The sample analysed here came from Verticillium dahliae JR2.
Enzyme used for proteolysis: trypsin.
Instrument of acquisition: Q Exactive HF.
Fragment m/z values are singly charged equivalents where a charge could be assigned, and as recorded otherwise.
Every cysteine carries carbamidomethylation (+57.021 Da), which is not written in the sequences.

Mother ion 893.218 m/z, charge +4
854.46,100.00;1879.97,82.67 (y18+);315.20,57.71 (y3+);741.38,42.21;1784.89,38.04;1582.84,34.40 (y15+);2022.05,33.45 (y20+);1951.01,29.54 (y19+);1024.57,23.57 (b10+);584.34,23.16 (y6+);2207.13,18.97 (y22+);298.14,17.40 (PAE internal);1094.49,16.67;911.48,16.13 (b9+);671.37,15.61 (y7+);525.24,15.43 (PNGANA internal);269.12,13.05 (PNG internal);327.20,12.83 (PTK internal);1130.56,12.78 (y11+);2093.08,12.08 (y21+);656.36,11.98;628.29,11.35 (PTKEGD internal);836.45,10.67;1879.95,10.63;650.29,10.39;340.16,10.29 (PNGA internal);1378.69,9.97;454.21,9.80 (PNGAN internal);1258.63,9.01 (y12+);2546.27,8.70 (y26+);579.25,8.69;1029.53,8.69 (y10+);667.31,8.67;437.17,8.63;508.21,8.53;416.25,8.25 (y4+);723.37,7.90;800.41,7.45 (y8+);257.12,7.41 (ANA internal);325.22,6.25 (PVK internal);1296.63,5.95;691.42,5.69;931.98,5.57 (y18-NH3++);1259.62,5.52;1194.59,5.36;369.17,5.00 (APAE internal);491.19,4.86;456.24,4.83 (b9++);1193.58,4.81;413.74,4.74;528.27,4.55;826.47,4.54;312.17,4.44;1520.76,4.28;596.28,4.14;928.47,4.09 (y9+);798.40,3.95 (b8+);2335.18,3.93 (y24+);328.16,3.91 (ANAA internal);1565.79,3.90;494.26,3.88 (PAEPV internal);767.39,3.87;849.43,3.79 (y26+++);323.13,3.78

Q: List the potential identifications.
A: AVPTKEGDILPNGANAAAPAEPVKQTTQESPATPAK
P(correct): 90%
Could also be: AVPTKEDGILPNGANAAAPAEPVKQTTQESPATPAK - 5%

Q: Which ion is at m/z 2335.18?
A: Ion: y24+. m/z: 2335.18. Corresponds to the last 24 residues (GANAAAPAEPVKQTTQESPATPAK), charge 1+.

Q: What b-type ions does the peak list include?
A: b8, b9 and b10.

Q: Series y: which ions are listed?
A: y3, y4, y6, y7, y8, y9, y10, y11, y12, y15, y18, y19, y20, y21, y22, y24 and y26.

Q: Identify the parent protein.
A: AMP-activated protein kinase glycogen-binding domain-containing protein (BJF96_g7066, A0AA45AK35), residues 564 to 599 (other genes whose proteins hold it: 1).